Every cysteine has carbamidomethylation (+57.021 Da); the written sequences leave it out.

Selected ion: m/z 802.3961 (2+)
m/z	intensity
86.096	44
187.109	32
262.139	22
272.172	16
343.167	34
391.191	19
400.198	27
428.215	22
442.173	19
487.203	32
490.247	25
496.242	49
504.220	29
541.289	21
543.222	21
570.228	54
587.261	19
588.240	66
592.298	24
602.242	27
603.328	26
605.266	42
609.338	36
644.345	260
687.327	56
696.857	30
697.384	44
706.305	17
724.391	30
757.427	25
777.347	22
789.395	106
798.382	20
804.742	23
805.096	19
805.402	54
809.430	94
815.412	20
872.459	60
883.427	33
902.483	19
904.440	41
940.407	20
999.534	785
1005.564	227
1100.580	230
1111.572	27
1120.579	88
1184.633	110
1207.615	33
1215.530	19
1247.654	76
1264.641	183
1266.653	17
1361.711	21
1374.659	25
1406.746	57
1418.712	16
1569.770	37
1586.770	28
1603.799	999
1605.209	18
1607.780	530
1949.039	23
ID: ANGNFTPIGEIVDEK
Probability: 98%
Modifications: none | Mass error: -7.0 ppm | Share of listed intensity explained: 48% | Bond coverage: 9 of 14 | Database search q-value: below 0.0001 | Protein: Phosphogluconate dehydratase (edd, A0A5E6TAI2) | Organism: Pseudomonas fluorescens | Observed mass: 1602.778 Da
Explained peaks: y4 = 490.247; y5 = 603.328; y7 = 789.395; y8 = 902.483; y9 = 999.534; y10 = 1100.580; y11 = 1247.654; y12 = 1361.711; y13 = 1418.712; b5 = 504.220; b6 = 605.266; b8 = 815.412; b6-H2O = 587.261; b6-NH3 = 588.240; b8-NH3 = 798.382; p = 1603.799; L/I immonium = 86.096

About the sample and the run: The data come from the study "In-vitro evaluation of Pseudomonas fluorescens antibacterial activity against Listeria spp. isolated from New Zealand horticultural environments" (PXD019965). The analysed material came from Pseudomonas fluorescens. Conditions of this sample: material: cells; medium: BHI broth; time: 24 h growth; extract: whole-cell lysate, tryptic digest. The enzyme used for digestion was trypsin. Instrument = TripleTOF 6600.